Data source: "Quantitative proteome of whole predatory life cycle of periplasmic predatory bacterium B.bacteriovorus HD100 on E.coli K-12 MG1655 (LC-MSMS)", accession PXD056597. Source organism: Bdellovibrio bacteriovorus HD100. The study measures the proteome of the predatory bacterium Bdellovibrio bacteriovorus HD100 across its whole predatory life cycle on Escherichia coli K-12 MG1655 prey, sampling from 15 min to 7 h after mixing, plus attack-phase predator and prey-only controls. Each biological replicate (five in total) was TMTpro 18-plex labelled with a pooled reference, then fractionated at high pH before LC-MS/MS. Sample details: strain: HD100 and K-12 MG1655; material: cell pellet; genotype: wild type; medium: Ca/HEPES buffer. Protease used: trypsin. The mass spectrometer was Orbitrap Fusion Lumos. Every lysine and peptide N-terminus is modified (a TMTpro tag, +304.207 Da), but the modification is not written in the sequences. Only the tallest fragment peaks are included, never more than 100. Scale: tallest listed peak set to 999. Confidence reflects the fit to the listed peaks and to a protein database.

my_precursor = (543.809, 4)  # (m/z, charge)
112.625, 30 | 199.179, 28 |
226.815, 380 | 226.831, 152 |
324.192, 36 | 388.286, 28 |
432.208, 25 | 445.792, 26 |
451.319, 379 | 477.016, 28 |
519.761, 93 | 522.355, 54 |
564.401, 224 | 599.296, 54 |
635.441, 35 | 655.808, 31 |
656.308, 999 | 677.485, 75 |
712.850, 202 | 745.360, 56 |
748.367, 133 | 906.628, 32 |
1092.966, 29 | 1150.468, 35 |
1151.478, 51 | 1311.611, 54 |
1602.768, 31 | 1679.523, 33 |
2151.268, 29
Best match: RGEEFDTGDIALIK 99%
Elemental formula: C84[13C]14H160N20[15N]4O30 | Theoretical neutral mass: 2171.2083 Da | Intensity explained: 65% | Bond coverage: 7 of 13 | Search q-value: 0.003 | Protein's organism: Bdellovibrio bacteriovorus | Order not fixed by the main ion series: R1-E3, E4-D6, T7-D9
Assignments:
b9²⁺	656.308
y1	451.319
y2	564.401
b10²⁺	712.850
b11²⁺	748.367
b6²⁺	519.761
y3	677.485
b9	1311.611
b3²⁺	324.192